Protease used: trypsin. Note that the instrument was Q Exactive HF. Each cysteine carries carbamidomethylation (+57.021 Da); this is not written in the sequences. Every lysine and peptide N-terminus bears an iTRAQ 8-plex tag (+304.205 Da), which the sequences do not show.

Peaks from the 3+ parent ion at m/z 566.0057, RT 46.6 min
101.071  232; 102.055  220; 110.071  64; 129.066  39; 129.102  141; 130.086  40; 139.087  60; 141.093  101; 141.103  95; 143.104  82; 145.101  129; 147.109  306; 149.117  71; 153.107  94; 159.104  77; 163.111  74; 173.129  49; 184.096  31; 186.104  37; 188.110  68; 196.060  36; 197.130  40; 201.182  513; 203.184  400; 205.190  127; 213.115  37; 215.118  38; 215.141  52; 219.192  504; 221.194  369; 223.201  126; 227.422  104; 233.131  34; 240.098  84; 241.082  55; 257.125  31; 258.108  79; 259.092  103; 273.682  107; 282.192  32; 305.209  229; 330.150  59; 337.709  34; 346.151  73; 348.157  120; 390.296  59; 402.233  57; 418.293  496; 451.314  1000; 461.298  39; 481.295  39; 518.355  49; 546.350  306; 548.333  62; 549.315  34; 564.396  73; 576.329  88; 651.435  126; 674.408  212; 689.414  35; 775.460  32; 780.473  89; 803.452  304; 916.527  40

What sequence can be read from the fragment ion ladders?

Precursor neutral mass is 1694.995 Da (m/z 566.0057, charge state 3+).

Take water plus a proton (19.018) as the start and read the y series from the C-terminus:
y1 451.314: +432.296 = K(+304.21)
y2 564.396: +113.082 = L/I
y3 651.435: +87.039 = S
y4 780.473: +129.038 = E
From the final y ion to the whole peptide (MH+): 915.53 = a stretch of undetermined residues

b series, N-terminal end first, starting from the mass of a proton (1.007):
b1 418.293: +417.286 = L/I with the terminal +304.21
b2 546.350: +128.057 = Q
b3 674.408: +128.058 = Q
b4 803.452: +129.044 = E
b5 916.527: +113.075 = L/I

Peptide matched to the spectrum: LQQEIESLK, computed mass 1695.003 Da. The steps do not tell L from I, so the letters chosen there are not shown by the ladders.

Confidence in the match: 99%
Peaks accounted for: Q immonium at 101.071; E immonium at 102.055; whole tag at 305.209; a1 at 390.296; b1 at 418.293; y1 at 451.314; a2 at 518.355; b2 at 546.350; y2 at 564.396; y3 at 651.435; b3 at 674.408; a4 at 775.460; y4 at 780.473; b4 at 803.452; b5 at 916.527